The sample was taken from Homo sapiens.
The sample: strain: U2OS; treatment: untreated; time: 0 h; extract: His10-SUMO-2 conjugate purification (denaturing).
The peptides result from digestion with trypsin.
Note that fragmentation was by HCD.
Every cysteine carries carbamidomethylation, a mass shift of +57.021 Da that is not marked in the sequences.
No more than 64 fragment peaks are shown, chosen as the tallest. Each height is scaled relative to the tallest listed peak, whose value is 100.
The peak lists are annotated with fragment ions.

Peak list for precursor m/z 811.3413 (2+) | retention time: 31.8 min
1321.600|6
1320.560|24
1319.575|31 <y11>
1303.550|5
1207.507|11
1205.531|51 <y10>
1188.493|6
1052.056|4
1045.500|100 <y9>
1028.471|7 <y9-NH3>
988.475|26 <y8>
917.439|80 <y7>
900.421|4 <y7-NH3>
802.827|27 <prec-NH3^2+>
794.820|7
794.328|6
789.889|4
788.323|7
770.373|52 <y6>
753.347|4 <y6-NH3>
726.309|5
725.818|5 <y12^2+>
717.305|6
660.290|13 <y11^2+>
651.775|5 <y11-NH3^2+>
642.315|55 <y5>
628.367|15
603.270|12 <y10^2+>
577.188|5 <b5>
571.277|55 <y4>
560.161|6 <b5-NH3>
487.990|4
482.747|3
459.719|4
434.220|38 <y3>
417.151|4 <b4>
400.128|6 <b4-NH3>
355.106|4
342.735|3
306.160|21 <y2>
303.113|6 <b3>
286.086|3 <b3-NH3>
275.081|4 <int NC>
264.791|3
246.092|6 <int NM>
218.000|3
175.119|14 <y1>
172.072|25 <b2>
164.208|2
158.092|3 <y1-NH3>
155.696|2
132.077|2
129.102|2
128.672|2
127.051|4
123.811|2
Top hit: GNMNCGAFQAHQMR, 0.99
Calculated monoisotopic mass: 1620.6708 Da
Precursor error: -1.7 ppm
Share of listed intensity explained: 82%
Organism: Homo sapiens
Precursor neutral mass: 1620.668 Da
Order not shown by the fragments: G1-N2